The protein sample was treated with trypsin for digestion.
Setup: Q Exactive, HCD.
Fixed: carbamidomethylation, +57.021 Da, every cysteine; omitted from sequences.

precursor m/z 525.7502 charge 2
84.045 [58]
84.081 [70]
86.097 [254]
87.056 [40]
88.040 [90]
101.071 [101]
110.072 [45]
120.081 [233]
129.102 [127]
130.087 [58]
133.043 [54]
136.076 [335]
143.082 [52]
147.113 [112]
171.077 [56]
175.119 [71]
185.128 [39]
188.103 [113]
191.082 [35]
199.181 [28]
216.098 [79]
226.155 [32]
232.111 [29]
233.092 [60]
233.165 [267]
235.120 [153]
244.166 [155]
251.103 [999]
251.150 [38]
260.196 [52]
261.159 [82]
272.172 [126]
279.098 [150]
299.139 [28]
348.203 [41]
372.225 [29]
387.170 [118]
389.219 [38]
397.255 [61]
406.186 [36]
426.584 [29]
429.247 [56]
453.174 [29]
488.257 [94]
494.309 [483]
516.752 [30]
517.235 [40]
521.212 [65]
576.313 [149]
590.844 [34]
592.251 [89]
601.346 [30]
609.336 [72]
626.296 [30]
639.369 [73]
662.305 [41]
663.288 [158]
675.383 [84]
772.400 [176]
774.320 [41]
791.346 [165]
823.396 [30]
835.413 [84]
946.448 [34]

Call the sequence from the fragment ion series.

The precursor m/z of 525.7502 at charge 2+ translates to a neutral mass of 1049.486 Da.

y ladder from the C-terminus, baseline water + proton = 19.018:
y1 147.113: +128.095 = K
y2 260.196: +113.083 = L/I
y3 397.255: +137.059 = H
y4 494.309: +97.054 = P
y5 609.336: +115.027 = D
y6 772.400: +163.064 = Y
Final y -> MH+: 278.09 = a gap that could be D + Y, or F + M, or M + M(+15.99)

That gives <gap 278.09>YDPHLK; these steps do not settle the rest. L = Leu or Ile.

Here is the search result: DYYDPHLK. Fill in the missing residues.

278.09 = DY (calculated 278.090)
Whole peptide: calculated 1049.482 Da, measured 1049.486.

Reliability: almost certain
Ions assigned:
mz,ion
84.081,imm K-NH3
86.097,imm L/I
88.040,a1
110.072,imm H
129.102,y1-H2O
130.087,y1-NH3
136.076,imm Y
147.113,y1
235.120,PH internal
251.103,a2
251.150,HL internal
260.196,y2
279.098,b2
348.203,PHL internal
397.255,y3
494.309,y4
517.235,precursor-NH3 2+
609.336,y5
772.400,y6